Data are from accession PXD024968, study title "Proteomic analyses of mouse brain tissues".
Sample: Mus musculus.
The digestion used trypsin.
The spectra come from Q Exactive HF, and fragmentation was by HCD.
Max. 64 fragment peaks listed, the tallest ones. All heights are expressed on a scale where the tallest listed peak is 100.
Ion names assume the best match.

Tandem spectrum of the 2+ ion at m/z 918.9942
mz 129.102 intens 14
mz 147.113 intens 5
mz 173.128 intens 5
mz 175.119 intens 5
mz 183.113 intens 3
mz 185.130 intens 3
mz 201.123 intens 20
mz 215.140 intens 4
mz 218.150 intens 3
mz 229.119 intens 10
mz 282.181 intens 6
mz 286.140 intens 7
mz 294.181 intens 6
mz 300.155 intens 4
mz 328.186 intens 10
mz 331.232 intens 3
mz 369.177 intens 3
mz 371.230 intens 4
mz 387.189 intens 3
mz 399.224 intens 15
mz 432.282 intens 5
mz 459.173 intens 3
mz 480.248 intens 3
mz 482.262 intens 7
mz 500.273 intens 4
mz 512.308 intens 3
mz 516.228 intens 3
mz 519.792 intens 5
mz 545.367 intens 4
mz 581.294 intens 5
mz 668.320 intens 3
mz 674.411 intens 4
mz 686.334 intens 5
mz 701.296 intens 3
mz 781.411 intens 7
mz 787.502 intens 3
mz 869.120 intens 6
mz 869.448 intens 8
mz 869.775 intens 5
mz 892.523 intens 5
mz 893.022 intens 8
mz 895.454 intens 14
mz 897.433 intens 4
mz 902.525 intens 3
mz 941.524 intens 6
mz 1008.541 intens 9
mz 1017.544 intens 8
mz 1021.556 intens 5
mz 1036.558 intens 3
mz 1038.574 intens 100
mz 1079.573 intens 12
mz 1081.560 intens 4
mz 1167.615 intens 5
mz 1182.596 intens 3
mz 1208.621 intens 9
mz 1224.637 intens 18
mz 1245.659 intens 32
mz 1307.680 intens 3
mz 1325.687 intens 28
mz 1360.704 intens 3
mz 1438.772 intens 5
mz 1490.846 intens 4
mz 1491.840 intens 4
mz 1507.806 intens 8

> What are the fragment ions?
- y1, 175.119
- int(AI), 185.130
- a2, 201.123
- int(IT), 215.140
- b2, 229.119
- int(DVA), 286.140
- b3, 328.186
- a4, 371.230
- b4, 399.224
- b5, 512.308
- y9++, 519.792
- b8-H2O, 781.411
- y8, 941.524
- y9-NH3, 1021.556
- y9, 1038.574
- y10, 1167.615
- y11, 1224.637
- y12-H2O, 1307.680
- y12, 1325.687
- y13, 1438.772

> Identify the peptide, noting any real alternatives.
LDVAITGEPPPTATWLR
How sure: 99%

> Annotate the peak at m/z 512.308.
The peak at m/z 512.308 is the ion b5, which here means the first 5 residues (LDVAI), charge 1+.

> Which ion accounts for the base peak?
m/z 1038.574 = y9; the last 9 residues (PPPTATWLR), charge 1+.

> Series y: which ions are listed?
y1, y8, y9, y10, y11, y12 and y13.